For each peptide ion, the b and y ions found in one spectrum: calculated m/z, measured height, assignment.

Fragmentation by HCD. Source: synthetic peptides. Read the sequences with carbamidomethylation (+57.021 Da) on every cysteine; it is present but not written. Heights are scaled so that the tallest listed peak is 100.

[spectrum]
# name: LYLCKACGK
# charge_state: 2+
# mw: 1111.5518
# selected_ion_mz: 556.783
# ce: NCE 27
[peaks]
[147.113, 9] [y1] [204.134, 9] [y2] [277.155, 71] [b2] [362.167, 7] [y6++] [364.165, 10] [y3] [390.239, 9] [b3] [418.710, 73] [y7++] [435.202, 17] [y4] [500.241, 94] [y8++] [550.269, 3] [b4]
[563.297, 23] [y5] [678.364, 1] [b5] [723.328, 60] [y6] [749.401, 3] [b6] [836.412, 100] [y7] [909.432, 5] [b7] [966.454, 3] [b8] [999.475, 15] [y8]

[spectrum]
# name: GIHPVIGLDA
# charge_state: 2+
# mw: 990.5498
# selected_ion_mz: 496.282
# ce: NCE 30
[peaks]
[171.113, 22] [b2] [205.082, 100] [y2] [308.172, 56] [b3] [337.703, 7] [b7++] [394.245, 3] [b8++] [405.224, 6] [b4] [504.293, 31] [b5] [617.377, 42] [b6] [674.398, 89] [b7] [787.482, 58] [b8]
[902.509, 26] [b9]

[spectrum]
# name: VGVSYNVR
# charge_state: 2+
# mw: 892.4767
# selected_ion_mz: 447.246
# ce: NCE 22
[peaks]
[157.097, 19] [b2] [175.119, 2] [y1] [256.166, 14] [b3] [274.187, 1] [y2] [343.198, 4] [b4] [369.201, 19] [y6++] [388.230, 7] [y3] [551.294, 24] [y4] [620.304, 2] [b6] [638.326, 100] [y5]
[737.394, 28] [y6] [794.416, 70] [y7]

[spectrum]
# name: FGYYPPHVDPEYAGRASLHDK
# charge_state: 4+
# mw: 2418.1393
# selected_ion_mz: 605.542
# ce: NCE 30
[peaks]
[147.113, 8] [y1] [205.097, 13] [b2] [262.140, 6] [y2] [368.160, 11] [b3] [399.199, 2] [y3] [559.291, 6] [y10++] [565.613, 16] [y15+++] [597.964, 15] [y16+++] [630.315, 100] [y17+++] [672.339, 23] [y12++]
[684.669, 15] [y18+++] [729.852, 5] [y13++] [739.024, 2] [y19+++] [758.031, 18] [y20+++] [758.352, 23] [b20+++] [779.386, 8] [y14++] [847.916, 10] [y15++] [896.442, 21] [y16++] [944.969, 20] [y17++] [1343.670, 6] [y12]

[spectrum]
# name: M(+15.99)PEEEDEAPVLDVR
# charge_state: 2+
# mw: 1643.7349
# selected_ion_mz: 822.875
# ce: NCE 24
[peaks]
[175.119, 9] [y1] [245.095, 27] [b2] [274.187, 73] [y2] [374.138, 19] [b3] [389.214, 20] [y3] [502.298, 17] [y4] [503.181, 19] [b4] [601.367, 3] [y5] [632.223, 16] [b5] [698.420, 100] [y6]
[700.831, 4] [y12++] [747.250, 10] [b6] [749.357, 22] [y13++] [769.457, 42] [y7] [876.293, 12] [b7] [898.499, 20] [y8] [947.330, 23] [b8] [1013.526, 28] [y9] [1142.569, 23] [y10] [1143.451, 3] [b10]
[1256.535, 3] [b11] [1271.611, 23] [y11] [1371.562, 7] [b12] [1400.654, 11] [y12] [1470.630, 1] [b13] [1497.707, 4] [y13]

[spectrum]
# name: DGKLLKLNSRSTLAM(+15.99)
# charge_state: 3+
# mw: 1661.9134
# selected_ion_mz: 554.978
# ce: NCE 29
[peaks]
[166.053, 69] [y1] [237.090, 29] [y2] [301.151, 4] [b3] [414.235, 10] [b4] [527.319, 12] [b5] [568.808, 4] [y10++] [625.350, 10] [y11++] [655.414, 2] [b6] [657.380, 10] [b12++] [681.892, 19] [y12++]
[713.922, 46] [b13++] [745.940, 2] [y13++] [749.441, 100] [b14++] [781.387, 4] [y7] [895.430, 6] [y8]